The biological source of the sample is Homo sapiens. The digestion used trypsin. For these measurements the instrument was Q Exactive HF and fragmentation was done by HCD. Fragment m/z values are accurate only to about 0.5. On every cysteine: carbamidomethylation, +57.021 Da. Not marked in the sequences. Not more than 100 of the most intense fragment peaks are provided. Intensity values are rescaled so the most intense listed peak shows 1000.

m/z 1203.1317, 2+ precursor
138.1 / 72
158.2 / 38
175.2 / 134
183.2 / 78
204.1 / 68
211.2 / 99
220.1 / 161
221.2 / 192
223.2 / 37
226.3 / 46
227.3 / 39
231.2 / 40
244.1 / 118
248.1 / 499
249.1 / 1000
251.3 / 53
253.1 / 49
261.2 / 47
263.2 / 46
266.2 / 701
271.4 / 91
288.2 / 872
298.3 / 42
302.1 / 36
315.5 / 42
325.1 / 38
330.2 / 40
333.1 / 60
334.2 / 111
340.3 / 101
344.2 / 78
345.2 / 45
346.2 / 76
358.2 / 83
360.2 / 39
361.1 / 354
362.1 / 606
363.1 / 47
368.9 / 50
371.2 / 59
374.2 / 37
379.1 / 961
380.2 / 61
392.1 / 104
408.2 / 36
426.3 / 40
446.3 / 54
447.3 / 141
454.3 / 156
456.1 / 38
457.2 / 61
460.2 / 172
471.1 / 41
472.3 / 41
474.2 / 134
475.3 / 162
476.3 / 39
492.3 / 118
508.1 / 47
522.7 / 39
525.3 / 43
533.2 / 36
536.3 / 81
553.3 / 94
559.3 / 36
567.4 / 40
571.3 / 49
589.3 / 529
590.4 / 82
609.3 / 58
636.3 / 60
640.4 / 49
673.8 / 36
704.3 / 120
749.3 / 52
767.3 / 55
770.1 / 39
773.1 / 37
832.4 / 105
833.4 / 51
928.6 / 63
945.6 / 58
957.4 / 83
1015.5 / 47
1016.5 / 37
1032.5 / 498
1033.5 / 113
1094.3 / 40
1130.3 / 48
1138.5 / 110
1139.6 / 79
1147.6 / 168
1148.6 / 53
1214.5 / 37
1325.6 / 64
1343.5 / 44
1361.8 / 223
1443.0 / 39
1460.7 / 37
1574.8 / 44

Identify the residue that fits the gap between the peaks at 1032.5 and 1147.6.
A gap of 115.1 fits aspartate (D), residue mass 115.0.

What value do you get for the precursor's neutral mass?
Using (m/z − 1.00728) × 2, the mass is 2404.249 Da.

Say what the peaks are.
ion	m/z
y1 +R	175.2
y2 +L	288.2
y4 +GD	460.2
y6 +DE	704.3
y7 +K	832.4
y9 +SI	1032.5
y10 +D	1147.6
y12 +TI	1361.8
y14 +NV	1574.8
y17++ +PLE	957.4
b2 +QH	266.2
b3 +I	379.1
b4 +I	492.3
y1-NH3	158.2
y9-NH3	1015.5
b2-H2O	248.1
b2-NH3	249.1
b3-H2O	361.1
b3-NH3	362.1
b4-H2O	474.2
b4-NH3	475.3
y5 or b5	589.3
b3-NH3 isotope	363.1
b3 isotope	380.2
b4-NH3 isotope	476.3
y7 isotope	833.4
y9-NH3 isotope	1016.5
y9 isotope	1033.5
y10 isotope	1148.6

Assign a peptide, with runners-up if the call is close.
QHIIPLENVTIDSIKDEGDLR - confident

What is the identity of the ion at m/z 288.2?
m/z 288.2, ion y2, the last 2 residues (LR), charge 1+.

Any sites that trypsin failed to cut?
1 in total, after K15.

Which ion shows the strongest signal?
m/z 249.1 is due to b2-NH3, that is, the first 2 residues (QH), charge 1+ after loss of ammonia.

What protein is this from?
Pleckstrin homology domain-containing family F member 2 (PLEKHF2, Q9H8W4), residues 77 to 97.